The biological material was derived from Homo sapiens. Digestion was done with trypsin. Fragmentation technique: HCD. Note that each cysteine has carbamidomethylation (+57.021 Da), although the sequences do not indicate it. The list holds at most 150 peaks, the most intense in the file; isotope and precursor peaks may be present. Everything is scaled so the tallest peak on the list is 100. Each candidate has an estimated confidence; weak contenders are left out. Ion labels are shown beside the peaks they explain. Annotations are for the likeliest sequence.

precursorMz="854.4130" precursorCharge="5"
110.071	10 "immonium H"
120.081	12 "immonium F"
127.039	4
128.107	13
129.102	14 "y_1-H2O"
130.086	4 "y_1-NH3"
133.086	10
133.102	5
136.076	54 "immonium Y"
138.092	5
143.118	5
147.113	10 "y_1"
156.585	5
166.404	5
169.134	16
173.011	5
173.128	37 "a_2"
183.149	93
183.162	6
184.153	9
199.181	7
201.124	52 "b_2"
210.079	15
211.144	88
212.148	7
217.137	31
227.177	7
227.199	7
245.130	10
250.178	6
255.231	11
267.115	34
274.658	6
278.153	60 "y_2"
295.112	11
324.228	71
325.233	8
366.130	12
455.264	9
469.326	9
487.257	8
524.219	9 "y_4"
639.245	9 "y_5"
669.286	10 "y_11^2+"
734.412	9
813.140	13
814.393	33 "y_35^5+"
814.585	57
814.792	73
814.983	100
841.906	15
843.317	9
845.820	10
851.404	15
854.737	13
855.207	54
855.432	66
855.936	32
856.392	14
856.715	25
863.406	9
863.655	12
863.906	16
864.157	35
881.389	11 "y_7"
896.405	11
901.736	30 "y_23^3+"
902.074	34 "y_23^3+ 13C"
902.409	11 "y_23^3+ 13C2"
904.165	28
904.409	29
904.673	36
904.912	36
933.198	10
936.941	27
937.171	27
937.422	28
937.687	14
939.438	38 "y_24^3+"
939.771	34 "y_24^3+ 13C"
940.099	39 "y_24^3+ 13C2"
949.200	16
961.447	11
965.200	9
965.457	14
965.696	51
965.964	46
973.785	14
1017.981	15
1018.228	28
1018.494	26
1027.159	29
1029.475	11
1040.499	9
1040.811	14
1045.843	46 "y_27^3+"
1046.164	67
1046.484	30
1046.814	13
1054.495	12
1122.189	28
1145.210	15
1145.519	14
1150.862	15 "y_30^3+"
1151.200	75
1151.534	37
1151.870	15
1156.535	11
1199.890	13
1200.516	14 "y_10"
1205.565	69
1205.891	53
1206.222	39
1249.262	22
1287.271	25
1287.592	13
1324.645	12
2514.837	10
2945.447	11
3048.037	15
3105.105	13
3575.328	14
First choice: VTPLLMYSDLGYVIHGRINVQFNNGEHGFDNKDMDMK - 90%
Modified residues: none; Calculated mass: 4267.0289 Da; Error: -0.1 ppm; Explained intensity: 20%; Bond coverage: 12 of 36; Organism: Homo sapiens